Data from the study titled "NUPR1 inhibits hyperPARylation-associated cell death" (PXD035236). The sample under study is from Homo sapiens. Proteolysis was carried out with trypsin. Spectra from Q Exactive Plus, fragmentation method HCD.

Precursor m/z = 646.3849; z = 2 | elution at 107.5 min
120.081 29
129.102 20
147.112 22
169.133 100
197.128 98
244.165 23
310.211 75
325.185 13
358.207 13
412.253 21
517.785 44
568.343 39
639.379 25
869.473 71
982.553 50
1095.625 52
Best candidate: PVLLTEAPLNPK, confident, 99%
Precursor mass error: +0.4 ppm | Explained intensity: 79% | Peptide ends: one end was not made by the enzyme | Residues whose order the peaks leave open: P1-V2, T5-E6, P8-L9
Peak labels:
y1-H2O: 129.102
y1: 147.112
a2: 169.133
b2: 197.128
y2: 244.165
b3: 310.211
int(PLN): 325.185
y3: 358.207
y5: 568.343
y6: 639.379
y8: 869.473
y9: 982.553